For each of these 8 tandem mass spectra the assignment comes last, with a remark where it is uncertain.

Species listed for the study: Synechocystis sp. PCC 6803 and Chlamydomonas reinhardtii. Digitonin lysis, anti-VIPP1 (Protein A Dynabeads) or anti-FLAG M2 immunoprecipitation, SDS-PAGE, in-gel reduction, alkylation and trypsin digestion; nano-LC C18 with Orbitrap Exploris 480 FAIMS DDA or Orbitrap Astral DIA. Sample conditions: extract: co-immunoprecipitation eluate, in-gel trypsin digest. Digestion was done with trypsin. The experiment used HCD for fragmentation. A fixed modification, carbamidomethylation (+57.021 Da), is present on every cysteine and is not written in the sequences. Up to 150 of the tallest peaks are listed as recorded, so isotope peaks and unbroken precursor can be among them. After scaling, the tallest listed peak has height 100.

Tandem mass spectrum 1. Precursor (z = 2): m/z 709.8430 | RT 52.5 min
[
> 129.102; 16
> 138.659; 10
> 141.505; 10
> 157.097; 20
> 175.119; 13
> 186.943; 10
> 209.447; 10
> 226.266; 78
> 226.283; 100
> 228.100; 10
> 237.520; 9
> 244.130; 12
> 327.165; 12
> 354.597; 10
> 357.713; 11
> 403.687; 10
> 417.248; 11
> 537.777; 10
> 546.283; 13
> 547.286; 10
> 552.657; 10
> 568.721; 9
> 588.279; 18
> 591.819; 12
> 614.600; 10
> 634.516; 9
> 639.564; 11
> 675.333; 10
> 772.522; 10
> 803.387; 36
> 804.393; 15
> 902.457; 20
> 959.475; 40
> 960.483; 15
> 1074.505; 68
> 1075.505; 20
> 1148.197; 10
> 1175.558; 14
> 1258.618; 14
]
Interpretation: VGSTN[Deamidated]GVQEELER [90%]
Modifications: deamidation on N5; Error: +2.1 ppm; Intensity explained: 49%; Order not shown by the fragments: V1-G2, L11-E12
Peaks accounted for: 129.102 a2, 157.097 b2, 175.119 y1, 244.130 b3, 327.165 b4-H2O, 417.248 y3, 546.283 y4, 547.286 y4 M+1, 588.279 y10^2+, 675.333 y5, 803.387 y6, 804.393 y6 M+1, 902.457 y7, 959.475 y8, 960.483 y8 M+1, 1074.505 y9, 1075.505 y9 M+1, 1175.558 y10

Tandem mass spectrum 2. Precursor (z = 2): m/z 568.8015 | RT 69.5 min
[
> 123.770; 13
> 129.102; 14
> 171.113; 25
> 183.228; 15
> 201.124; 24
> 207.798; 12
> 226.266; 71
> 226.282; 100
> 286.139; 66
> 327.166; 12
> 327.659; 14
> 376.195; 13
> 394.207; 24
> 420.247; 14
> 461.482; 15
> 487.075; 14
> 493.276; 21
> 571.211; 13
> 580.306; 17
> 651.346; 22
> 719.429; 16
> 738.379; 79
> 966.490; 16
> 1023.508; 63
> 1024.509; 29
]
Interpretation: LGDLSASVGW[Trp->Kynurenin]K [90%]
Modifications: oxidation to kynurenine on W10; Error: +1.0 ppm; Intensity explained: 57%; Order not shown by the fragments: G9-K11
Peaks accounted for: 129.102 y1-H2O, 171.113 b2, 201.124 internal LS, 286.139 b3, 376.195 y3-H2O, 394.207 y3, 493.276 y4, 580.306 y5, 651.346 y6, 738.379 y7, 966.490 y9, 1023.508 y10, 1024.509 y10 M+1

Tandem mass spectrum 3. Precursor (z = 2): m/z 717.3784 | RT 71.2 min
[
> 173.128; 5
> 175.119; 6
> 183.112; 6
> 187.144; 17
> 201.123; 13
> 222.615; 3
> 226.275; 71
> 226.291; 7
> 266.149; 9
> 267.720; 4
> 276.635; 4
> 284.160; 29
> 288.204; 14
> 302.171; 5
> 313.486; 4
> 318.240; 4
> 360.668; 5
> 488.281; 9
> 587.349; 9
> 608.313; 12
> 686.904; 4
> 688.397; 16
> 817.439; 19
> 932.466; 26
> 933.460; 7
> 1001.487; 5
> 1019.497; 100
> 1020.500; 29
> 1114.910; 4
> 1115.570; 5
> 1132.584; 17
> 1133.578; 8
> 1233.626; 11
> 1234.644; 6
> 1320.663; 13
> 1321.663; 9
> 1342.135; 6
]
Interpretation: ISTISDETVAELR [99%]
Modifications: none; Error: +0.9 ppm; Intensity explained: 69%; Order not shown by the fragments: A10-E11
Peaks accounted for: 173.128 a2, 175.119 y1, 183.112 b2-H2O, 201.123 b2, 284.160 b3-H2O, 288.204 y2, 302.171 b3, 488.281 y4, 587.349 y5, 608.313 y11-H2O^2+, 688.397 y6, 817.439 y7, 932.466 y8, 1001.487 y9-H2O, 1019.497 y9, 1020.500 y9 M+1, 1132.584 y10, 1133.578 y10 M+1, 1233.626 y11, 1320.663 y12, 1321.663 y12 M+1

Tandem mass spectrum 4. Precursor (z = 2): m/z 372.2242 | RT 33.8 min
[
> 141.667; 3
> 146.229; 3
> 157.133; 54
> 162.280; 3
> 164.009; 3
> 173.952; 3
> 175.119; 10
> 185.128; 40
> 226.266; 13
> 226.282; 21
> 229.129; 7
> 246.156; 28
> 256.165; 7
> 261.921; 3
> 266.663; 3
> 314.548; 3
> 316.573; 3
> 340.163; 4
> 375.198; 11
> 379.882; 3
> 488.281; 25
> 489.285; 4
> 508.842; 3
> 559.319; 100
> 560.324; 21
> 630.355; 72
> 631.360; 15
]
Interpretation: LAALEAR [90%]
Modifications: none; Error: +0.1 ppm; Intensity explained: 85%; Order not shown by the fragments: none
Peaks accounted for: 157.133 a2, 175.119 y1, 185.128 b2, 229.129 y2-NH3, 246.156 y2, 256.165 b3, 375.198 y3, 488.281 y4, 489.285 y4 M+1, 559.319 y5, 560.324 y5 M+1, 630.355 y6, 631.360 y6 M+1

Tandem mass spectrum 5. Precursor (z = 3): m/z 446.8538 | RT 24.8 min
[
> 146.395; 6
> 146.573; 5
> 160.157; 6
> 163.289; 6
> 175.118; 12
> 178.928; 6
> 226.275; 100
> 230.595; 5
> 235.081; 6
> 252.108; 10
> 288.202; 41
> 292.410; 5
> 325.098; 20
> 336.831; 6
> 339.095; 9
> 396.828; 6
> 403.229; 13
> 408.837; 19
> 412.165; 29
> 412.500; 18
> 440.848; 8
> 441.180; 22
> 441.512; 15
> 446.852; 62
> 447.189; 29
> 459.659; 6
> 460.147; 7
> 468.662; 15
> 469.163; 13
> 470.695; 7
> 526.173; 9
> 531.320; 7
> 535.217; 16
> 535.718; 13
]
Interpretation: NHEEEMKDLR + a potassium ion in place of a proton (+37.956 Da) (site open) [90%]
Peaks accounted for: 175.118 y1, 235.081 b2-NH3, 252.108 b2, 288.202 y2, 339.095 b5^2+, 403.229 y3, 408.837 y9^3+, 440.848 precursor-H2O^3+, 441.180 precursor-NH3^3+, 441.512 precursor-NH3^3+ M+1, 446.852 precursor^3+, 447.189 precursor^3+ M+1, 459.659 b7-H2O^2+, 460.147 b7-NH3^2+, 468.662 b7^2+, 469.163 b7^2+ M+1, 526.173 b8^2+, 531.320 y4, 535.217 y8-H2O^2+, 535.718 y8-H2O^2+ M+1

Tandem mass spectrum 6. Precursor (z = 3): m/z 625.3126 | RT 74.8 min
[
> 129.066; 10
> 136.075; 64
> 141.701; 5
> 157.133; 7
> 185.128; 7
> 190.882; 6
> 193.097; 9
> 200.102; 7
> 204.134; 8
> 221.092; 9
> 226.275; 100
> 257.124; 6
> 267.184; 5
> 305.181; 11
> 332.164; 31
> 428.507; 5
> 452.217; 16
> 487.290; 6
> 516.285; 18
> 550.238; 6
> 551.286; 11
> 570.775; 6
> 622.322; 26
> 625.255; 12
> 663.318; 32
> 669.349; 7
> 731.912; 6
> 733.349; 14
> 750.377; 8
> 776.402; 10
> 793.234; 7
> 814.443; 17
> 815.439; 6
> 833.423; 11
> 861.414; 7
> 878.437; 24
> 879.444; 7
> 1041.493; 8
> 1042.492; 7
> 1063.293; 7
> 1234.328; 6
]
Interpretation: LAMLAM[Dioxidation]LGYGAQAVM[Oxidation]TGK [65%] / LAM[Dioxidation]LAMLGYGAQAVM[Oxidation]TGK [25%]
The peaks do not settle the modification site.
Peaks accounted for, taking the likeliest candidate: 129.066 internal GA, 136.075 imm Y, 157.133 a2, 185.128 b2, 193.097 internal GY-CO, 200.102 internal AQ, 204.134 y2, 221.092 internal GY, 257.124 internal GAQ, 305.181 y3, 452.217 y4, 487.290 y5-CH4SO, 551.286 y5, 622.322 y6, 663.318 b6, 733.349 y7-NH3, 750.377 y7, 776.402 b7, 814.443 y9-CH4SO, 815.439 y9-CH4SO M+1, 833.423 b8, 861.414 y9-NH3, 878.437 y9, 879.444 y9 M+1, 1041.493 y10, 1042.492 y10 M+1

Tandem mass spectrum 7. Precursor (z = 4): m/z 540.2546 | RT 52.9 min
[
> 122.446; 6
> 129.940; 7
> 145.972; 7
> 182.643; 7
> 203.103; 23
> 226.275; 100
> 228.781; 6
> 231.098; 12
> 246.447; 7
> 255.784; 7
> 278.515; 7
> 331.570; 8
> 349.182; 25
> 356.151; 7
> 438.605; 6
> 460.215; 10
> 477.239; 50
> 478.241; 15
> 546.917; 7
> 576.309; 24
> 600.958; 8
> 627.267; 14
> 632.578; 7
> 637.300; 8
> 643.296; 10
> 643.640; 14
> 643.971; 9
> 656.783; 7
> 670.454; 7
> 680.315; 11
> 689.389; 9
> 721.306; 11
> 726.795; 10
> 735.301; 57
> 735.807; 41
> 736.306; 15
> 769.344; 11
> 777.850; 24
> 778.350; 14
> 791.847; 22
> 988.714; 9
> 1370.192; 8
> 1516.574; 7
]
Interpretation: TEELNKEVASNSELVQSSR, carrying a calcium ion in place of two protons (+37.947 Da) at an undetermined site [40%]
Peaks accounted for: 203.103 a2, 231.098 b2, 349.182 y3, 460.215 y4-NH3, 477.239 y4, 478.241 y4 M+1, 576.309 y5, 627.267 b11^2+, 643.296 y17^3+, 689.389 y6, 726.795 b13-NH3^2+, 735.301 b13^2+, 735.807 b13^2+ M+1, 736.306 b13^2+ M+2, 791.847 b14^2+

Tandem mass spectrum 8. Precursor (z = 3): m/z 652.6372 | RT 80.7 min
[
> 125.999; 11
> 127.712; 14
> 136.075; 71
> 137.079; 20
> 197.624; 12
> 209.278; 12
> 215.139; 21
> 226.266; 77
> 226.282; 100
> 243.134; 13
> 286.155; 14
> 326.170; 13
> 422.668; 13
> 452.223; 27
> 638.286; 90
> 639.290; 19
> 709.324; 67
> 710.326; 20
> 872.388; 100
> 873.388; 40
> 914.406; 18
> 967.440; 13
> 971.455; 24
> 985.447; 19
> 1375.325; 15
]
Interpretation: IEEELGENAVYAGESW[Trp->Kynurenin]R [40%]
Peaks accounted for: 136.075 imm Y, 137.079 imm Y M+1, 215.139 a2, 243.134 b2, 452.223 y3, 638.286 y5, 639.290 y5 M+1, 709.324 y6, 710.326 y6 M+1, 872.388 y7, 873.388 y7 M+1, 914.406 b8, 967.440 b9-H2O, 971.455 y8, 985.447 b9